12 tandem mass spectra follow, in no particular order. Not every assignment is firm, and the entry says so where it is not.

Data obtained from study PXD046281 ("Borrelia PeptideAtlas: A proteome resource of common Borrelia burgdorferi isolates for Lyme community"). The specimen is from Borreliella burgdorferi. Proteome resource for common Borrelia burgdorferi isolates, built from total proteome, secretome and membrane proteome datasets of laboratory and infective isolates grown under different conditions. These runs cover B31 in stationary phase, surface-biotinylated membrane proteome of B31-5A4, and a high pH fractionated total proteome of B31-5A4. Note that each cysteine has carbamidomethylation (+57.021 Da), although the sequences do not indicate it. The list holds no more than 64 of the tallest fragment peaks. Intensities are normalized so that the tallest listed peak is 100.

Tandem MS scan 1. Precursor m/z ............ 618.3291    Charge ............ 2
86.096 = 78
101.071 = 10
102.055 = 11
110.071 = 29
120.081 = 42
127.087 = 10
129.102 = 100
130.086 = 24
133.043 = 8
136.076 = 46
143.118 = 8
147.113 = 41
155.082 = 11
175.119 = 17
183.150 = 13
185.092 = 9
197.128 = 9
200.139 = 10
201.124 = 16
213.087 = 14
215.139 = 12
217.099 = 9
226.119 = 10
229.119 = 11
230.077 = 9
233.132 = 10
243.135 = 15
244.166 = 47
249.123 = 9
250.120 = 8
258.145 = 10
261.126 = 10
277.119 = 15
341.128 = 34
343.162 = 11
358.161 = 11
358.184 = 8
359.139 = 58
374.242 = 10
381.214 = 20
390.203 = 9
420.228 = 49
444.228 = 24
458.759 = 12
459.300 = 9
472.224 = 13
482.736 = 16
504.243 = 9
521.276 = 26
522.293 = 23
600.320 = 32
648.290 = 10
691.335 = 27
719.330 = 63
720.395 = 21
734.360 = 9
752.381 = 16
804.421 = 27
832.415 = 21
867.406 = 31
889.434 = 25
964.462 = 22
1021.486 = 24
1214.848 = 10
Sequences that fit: no reliable match
Observed mass: 1234.644 Da

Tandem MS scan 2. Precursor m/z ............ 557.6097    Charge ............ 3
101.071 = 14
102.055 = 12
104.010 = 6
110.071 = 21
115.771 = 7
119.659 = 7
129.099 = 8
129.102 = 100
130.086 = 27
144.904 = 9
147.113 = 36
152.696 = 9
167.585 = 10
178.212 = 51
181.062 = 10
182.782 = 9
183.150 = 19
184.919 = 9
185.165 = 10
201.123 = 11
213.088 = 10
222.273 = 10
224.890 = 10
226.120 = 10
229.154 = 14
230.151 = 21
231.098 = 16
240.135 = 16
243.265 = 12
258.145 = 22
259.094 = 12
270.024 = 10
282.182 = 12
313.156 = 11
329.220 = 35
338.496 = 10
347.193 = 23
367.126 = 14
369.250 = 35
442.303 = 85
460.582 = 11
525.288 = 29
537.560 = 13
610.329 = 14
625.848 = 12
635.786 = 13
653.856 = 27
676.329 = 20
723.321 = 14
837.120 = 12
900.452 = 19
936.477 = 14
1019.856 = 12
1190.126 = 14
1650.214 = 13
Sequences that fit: unknown
Observed mass: 1669.807 Da

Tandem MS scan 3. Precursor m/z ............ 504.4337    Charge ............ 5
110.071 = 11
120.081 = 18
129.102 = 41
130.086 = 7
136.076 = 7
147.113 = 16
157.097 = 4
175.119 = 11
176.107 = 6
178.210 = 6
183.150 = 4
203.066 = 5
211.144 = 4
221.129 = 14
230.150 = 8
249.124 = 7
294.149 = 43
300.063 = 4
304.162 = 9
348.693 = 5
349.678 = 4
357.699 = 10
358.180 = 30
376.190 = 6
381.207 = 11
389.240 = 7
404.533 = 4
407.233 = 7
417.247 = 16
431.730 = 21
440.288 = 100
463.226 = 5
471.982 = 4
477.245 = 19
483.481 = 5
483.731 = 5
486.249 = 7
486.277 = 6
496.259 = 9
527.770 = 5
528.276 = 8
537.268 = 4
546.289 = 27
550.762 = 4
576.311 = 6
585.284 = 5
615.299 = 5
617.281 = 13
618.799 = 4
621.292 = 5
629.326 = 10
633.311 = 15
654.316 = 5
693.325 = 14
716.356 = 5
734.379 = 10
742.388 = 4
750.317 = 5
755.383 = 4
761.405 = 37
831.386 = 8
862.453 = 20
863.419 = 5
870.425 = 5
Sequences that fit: no reliable match
Observed mass: 2517.132 Da

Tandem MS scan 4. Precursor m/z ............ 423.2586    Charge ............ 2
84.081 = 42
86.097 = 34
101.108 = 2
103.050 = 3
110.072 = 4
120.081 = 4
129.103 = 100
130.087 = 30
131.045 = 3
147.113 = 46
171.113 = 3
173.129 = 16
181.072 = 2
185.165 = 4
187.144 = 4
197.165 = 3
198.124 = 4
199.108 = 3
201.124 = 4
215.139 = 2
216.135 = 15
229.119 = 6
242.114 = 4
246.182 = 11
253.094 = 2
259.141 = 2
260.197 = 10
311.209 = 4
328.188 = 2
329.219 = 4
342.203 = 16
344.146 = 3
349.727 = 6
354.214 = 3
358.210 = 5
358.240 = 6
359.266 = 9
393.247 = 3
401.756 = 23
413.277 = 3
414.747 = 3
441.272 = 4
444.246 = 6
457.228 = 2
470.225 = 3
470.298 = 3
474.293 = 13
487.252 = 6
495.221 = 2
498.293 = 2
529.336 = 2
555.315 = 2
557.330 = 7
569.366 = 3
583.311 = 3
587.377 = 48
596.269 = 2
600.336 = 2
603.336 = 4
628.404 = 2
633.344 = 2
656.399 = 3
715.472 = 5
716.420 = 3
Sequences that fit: no confident match
Observed mass: 844.503 Da

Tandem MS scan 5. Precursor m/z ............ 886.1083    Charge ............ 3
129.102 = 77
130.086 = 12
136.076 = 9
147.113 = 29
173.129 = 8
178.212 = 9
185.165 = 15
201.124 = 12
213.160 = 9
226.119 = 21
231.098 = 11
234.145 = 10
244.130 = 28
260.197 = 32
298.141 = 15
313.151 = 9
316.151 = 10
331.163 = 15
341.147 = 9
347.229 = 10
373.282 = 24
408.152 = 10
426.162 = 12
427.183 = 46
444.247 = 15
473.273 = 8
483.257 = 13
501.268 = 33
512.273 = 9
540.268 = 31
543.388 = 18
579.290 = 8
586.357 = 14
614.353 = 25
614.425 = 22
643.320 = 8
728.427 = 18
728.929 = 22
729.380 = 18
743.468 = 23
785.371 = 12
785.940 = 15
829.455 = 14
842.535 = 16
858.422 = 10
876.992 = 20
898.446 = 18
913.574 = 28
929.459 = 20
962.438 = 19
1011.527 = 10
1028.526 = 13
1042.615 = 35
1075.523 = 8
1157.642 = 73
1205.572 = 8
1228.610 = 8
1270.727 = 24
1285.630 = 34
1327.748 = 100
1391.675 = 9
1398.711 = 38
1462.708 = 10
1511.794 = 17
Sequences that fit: unidentified
Observed mass: 2655.303 Da

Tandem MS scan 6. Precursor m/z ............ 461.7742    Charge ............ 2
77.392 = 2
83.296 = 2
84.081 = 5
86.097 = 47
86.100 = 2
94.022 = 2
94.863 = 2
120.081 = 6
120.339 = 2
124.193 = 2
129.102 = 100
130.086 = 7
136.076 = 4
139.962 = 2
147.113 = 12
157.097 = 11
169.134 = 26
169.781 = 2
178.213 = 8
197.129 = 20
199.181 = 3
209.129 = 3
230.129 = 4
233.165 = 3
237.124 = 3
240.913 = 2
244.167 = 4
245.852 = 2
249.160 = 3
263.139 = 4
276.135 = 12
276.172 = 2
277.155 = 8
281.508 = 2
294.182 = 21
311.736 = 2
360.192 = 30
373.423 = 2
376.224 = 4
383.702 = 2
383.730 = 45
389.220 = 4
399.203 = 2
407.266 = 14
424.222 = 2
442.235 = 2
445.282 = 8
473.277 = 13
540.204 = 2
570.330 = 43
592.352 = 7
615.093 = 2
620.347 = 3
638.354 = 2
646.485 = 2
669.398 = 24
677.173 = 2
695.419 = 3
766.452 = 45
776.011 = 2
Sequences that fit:
- [+42.0106]-IPVYLFK as its M+1 isotope (confidence 0.90)
Backbone bonds with an ion: 6 of 6
Observed mass: 921.534 Da (M+1 peak)
Ions assigned:
77.392 = 2 [none]
83.296 = 2 [none]
84.081 = 5 [immonium K-NH3]
86.097 = 47 [immonium L/I]
86.100 = 2 [none]
94.022 = 2 [none]
94.863 = 2 [none]
120.081 = 6 [immonium F]
120.339 = 2 [none]
124.193 = 2 [none]
129.102 = 100 [y1-H2O]
130.086 = 7 [y1-NH3]
136.076 = 4 [immonium Y]
139.962 = 2 [none]
147.113 = 12 [y1]
157.097 = 11 [none]
169.134 = 26 [internal PV-CO]
169.781 = 2 [none]
178.213 = 8 [none]
197.129 = 20 [internal PV]
199.181 = 3 [none]
209.129 = 3 [none]
230.129 = 4 [none]
233.165 = 3 [none]
237.124 = 3 [none]
240.913 = 2 [none]
244.167 = 4 [none]
245.852 = 2 [none]
249.160 = 3 [none]
263.139 = 4 [internal VY]
276.135 = 12 [none]
276.172 = 2 [y2-H2O]
277.155 = 8 [y2-NH3]
281.508 = 2 [none]
294.182 = 21 [y2]
311.736 = 2 [none]
360.192 = 30 [internal PVY]
373.423 = 2 [none]
376.224 = 4 [internal VYL]
383.702 = 2 [none]
383.730 = 45 [y6++]
389.220 = 4 [none]
399.203 = 2 [none]
407.266 = 14 [y3]
424.222 = 2 [internal YLF]
442.235 = 2 [none]
445.282 = 8 [none]
473.277 = 13 [internal PVYL]
540.204 = 2 [none]
570.330 = 43 [y4]
592.352 = 7 [none]
615.093 = 2 [none]
620.347 = 3 [internal PVYLF]
638.354 = 2 [none]
646.485 = 2 [none]
669.398 = 24 [y5]
677.173 = 2 [none]
695.419 = 3 [none]
766.452 = 45 [y6]
776.011 = 2 [none]

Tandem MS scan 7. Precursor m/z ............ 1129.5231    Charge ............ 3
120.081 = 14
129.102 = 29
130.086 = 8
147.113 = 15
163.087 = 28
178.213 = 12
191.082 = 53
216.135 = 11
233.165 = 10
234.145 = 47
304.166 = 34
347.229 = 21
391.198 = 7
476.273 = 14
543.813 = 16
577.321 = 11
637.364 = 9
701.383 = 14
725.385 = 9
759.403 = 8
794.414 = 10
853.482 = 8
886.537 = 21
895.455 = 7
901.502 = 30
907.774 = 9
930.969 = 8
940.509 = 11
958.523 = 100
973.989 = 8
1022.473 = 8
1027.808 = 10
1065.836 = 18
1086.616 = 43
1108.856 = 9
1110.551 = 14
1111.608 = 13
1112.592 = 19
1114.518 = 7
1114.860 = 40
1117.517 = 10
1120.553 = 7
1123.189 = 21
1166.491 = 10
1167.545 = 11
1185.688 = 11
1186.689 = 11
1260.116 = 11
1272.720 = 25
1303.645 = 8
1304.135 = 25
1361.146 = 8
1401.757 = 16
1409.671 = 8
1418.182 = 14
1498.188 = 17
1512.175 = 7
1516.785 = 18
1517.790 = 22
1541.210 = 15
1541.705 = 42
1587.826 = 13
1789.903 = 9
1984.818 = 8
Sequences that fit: no reliable match
Observed mass: 3385.547 Da

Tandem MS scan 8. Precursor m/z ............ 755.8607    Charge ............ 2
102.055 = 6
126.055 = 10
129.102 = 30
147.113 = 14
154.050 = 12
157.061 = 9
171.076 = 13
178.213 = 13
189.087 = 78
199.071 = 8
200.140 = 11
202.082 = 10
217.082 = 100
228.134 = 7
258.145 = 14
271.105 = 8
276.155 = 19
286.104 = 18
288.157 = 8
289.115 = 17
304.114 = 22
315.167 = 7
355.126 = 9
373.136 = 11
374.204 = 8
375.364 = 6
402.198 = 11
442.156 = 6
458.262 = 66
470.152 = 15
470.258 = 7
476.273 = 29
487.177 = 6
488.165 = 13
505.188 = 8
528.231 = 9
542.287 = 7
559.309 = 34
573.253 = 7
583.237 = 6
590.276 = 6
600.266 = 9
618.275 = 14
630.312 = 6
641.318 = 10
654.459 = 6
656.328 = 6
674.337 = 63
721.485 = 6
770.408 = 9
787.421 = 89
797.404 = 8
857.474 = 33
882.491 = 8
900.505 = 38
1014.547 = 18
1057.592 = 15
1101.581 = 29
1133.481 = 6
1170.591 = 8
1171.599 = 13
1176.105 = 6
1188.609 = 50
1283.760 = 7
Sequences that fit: unidentified
Observed mass: 1509.707 Da

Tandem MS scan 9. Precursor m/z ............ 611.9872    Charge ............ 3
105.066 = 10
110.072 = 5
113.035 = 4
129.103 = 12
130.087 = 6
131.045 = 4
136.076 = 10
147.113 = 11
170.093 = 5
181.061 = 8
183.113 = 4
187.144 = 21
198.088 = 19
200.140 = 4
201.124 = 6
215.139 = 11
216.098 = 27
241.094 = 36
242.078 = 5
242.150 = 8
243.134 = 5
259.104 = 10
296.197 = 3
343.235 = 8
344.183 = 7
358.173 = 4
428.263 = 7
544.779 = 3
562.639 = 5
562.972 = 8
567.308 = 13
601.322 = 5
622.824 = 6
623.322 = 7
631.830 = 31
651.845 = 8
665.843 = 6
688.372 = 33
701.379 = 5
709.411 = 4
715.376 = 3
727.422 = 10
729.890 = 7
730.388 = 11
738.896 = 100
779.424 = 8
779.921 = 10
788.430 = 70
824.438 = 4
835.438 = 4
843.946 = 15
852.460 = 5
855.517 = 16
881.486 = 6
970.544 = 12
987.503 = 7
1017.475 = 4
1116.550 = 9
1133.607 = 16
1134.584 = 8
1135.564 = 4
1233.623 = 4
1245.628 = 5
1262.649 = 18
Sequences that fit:
- [+42.0106]-SQVTIEYDKNRNPVK as its M+1 isotope (confidence 0.70)
- [+42.0106]-SQ[+0.9840]VTIEYDKNRNPVK (confidence 0.30)
The extra dalton could be deamidation or an isotope peak.
Observed mass: 1832.940 Da (M+1 peak)
Ions assigned (top candidate):
105.066 = 10 [none]
110.072 = 5 [none]
113.035 = 4 [none]
129.103 = 12 [y1-H2O]
130.087 = 6 [y1-NH3]
131.045 = 4 [none]
136.076 = 10 [immonium Y]
147.113 = 11 [y1]
170.093 = 5 [none]
181.061 = 8 [none]
183.113 = 4 [internal VT-H2O]
187.144 = 21 [internal TI-CO]
198.088 = 19 [none]
200.140 = 4 [none]
201.124 = 6 [internal VT]
215.139 = 11 [internal TI]
216.098 = 27 [none]
241.094 = 36 [none]
242.078 = 5 [none]
242.150 = 8 [none]
243.134 = 5 [internal IE]
259.104 = 10 [none]
296.197 = 3 [none]
343.235 = 8 [y3]
344.183 = 7 [internal TIE]
358.173 = 4 [internal DKN]
428.263 = 7 [y7++]
544.779 = 3 [none]
562.639 = 5 [none]
562.972 = 8 [none]
567.308 = 13 [y9++]
601.322 = 5 [none]
622.824 = 6 [y10-H2O++]
623.322 = 7 [y10-NH3++]
631.830 = 31 [y10++]
651.845 = 8 [none]
665.843 = 6 [none]
688.372 = 33 [y11++]
701.379 = 5 [none]
709.411 = 4 [none]
715.376 = 3 [none]
727.422 = 10 [y6]
729.890 = 7 [y12-H2O++]
730.388 = 11 [y12-NH3++]
738.896 = 100 [y12++]
779.424 = 8 [y13-H2O++]
779.921 = 10 [y13-NH3++]
788.430 = 70 [y13++]
824.438 = 4 [none]
835.438 = 4 [none]
843.946 = 15 [none]
852.460 = 5 [y14++]
855.517 = 16 [y7]
881.486 = 6 [none]
970.544 = 12 [y8]
987.503 = 7 [none]
1017.475 = 4 [none]
1116.550 = 9 [none]
1133.607 = 16 [y9]
1134.584 = 8 [none]
1135.564 = 4 [none]
1233.623 = 4 [none]
1245.628 = 5 [y10-NH3]
1262.649 = 18 [y10]

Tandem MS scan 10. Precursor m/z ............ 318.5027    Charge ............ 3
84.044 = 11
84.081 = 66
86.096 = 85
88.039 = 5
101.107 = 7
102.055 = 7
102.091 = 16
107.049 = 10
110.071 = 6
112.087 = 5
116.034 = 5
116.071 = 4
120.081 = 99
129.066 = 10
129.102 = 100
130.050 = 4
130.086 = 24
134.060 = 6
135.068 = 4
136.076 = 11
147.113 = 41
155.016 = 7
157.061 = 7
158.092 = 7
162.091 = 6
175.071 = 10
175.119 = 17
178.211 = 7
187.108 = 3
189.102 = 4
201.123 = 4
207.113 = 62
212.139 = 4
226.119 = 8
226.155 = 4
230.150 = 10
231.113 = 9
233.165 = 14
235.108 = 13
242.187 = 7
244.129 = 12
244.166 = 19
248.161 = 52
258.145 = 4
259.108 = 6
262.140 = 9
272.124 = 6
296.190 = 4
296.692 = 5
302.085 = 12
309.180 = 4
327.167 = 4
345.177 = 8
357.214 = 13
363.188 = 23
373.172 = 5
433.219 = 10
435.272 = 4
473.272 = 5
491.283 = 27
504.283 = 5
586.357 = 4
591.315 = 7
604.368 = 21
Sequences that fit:
- N[+0.9840]SFIKDTK (confidence 0.99)
Backbone bonds with an ion: 5 of 7
Observed mass: 952.486 Da
Ions assigned:
84.044 = 11 [none]
84.081 = 66 [immonium K-NH3]
86.096 = 85 [immonium L/I]
88.039 = 5 [a1]
101.107 = 7 [immonium K]
102.055 = 7 [none]
102.091 = 16 [none]
107.049 = 10 [none]
110.071 = 6 [none]
112.087 = 5 [none]
116.034 = 5 [none]
116.071 = 4 [y2-NH3++]
120.081 = 99 [immonium F]
129.066 = 10 [none]
129.102 = 100 [y1-H2O]
130.050 = 4 [none]
130.086 = 24 [y1-NH3]
134.060 = 6 [none]
135.068 = 4 [none]
136.076 = 11 [none]
147.113 = 41 [y1]
155.016 = 7 [none]
157.061 = 7 [none]
158.092 = 7 [none]
162.091 = 6 [none]
175.071 = 10 [a2]
175.119 = 17 [none]
178.211 = 7 [none]
187.108 = 3 [none]
189.102 = 4 [none]
201.123 = 4 [none]
207.113 = 62 [internal SF-CO]
212.139 = 4 [none]
226.119 = 8 [none]
226.155 = 4 [none]
230.150 = 10 [y2-H2O]
231.113 = 9 [none]
233.165 = 14 [none]
235.108 = 13 [internal SF]
242.187 = 7 [internal IK]
244.129 = 12 [internal KD]
244.166 = 19 [none]
248.161 = 52 [y2]
258.145 = 4 [none]
259.108 = 6 [none]
262.140 = 9 [none]
272.124 = 6 [none]
296.190 = 4 [none]
296.692 = 5 [none]
302.085 = 12 [none]
309.180 = 4 [none]
327.167 = 4 [none]
345.177 = 8 [y3-H2O]
357.214 = 13 [internal IKD]
363.188 = 23 [y3]
373.172 = 5 [none]
433.219 = 10 [none]
435.272 = 4 [none]
473.272 = 5 [y4-H2O]
491.283 = 27 [y4]
504.283 = 5 [internal FIKD]
586.357 = 4 [y5-H2O]
591.315 = 7 [b5]
604.368 = 21 [y5]

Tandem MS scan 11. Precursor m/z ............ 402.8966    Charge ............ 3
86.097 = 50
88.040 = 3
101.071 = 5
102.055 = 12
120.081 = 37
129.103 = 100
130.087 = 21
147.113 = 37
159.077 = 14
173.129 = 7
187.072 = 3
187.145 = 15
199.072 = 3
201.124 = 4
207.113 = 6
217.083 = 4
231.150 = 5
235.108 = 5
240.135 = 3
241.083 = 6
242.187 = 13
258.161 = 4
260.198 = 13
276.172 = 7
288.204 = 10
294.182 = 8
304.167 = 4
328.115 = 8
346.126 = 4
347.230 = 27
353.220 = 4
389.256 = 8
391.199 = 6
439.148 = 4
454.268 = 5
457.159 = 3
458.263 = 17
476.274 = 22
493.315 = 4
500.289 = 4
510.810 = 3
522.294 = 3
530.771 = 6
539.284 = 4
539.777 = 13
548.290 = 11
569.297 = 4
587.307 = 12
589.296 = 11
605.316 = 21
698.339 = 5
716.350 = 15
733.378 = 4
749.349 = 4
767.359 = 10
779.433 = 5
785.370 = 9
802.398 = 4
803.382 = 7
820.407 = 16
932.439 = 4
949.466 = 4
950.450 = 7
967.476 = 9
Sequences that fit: not identified
Observed mass: 1205.668 Da

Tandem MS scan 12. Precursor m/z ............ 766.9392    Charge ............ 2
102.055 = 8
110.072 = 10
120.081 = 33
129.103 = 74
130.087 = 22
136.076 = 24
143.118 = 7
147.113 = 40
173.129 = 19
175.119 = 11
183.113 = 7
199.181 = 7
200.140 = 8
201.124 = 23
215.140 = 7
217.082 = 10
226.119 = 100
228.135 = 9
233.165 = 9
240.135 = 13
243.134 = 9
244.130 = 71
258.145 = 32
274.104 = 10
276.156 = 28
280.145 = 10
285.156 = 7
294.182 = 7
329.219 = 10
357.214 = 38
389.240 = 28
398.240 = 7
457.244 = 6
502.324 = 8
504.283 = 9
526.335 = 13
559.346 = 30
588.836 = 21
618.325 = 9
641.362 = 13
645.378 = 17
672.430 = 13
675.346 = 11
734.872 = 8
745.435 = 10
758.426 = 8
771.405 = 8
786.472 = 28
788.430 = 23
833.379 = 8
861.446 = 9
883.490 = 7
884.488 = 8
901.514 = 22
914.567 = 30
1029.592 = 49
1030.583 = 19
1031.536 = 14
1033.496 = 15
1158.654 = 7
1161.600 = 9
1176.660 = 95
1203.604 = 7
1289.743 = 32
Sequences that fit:
- [+42.0106]-SIIFDKNLGILEK as its M+1 isotope (confidence 0.99)
Backbone bonds with an ion: 11 of 12
Observed mass: 1531.864 Da (M+1 peak)
Ions assigned:
102.055 = 8 [a1]
110.072 = 10 [none]
120.081 = 33 [immonium F]
129.103 = 74 [y1-H2O]
130.087 = 22 [y1-NH3]
136.076 = 24 [none]
143.118 = 7 [none]
147.113 = 40 [y1]
173.129 = 19 [none]
175.119 = 11 [none]
183.113 = 7 [none]
199.181 = 7 [none]
200.140 = 8 [internal NL-CO]
201.124 = 23 [none]
215.140 = 7 [a2]
217.082 = 10 [none]
226.119 = 100 [none]
228.135 = 9 [internal NL]
233.165 = 9 [none]
240.135 = 13 [none]
243.134 = 9 [b2]
244.130 = 71 [internal DK]
258.145 = 32 [y2-H2O]
274.104 = 10 [none]
276.156 = 28 [y2]
280.145 = 10 [none]
285.156 = 7 [internal NLG]
294.182 = 7 [none]
329.219 = 10 [none]
357.214 = 38 [none]
389.240 = 28 [y3]
398.240 = 7 [internal NLGI]
457.244 = 6 [none]
502.324 = 8 [y4]
504.283 = 9 [internal IFDK]
526.335 = 13 [none]
559.346 = 30 [y5]
588.836 = 21 [y10++]
618.325 = 9 [none]
641.362 = 13 [none]
645.378 = 17 [y11++]
672.430 = 13 [y6]
675.346 = 11 [none]
734.872 = 8 [none]
745.435 = 10 [none]
758.426 = 8 [none]
771.405 = 8 [none]
786.472 = 28 [y7]
788.430 = 23 [none]
833.379 = 8 [none]
861.446 = 9 [none]
883.490 = 7 [none]
884.488 = 8 [none]
901.514 = 22 [none]
914.567 = 30 [y8]
1029.592 = 49 [y9]
1030.583 = 19 [y9 isotope]
1031.536 = 14 [none]
1033.496 = 15 [none]
1158.654 = 7 [y10-H2O]
1161.600 = 9 [none]
1176.660 = 95 [y10]
1203.604 = 7 [none]
1289.743 = 32 [y11]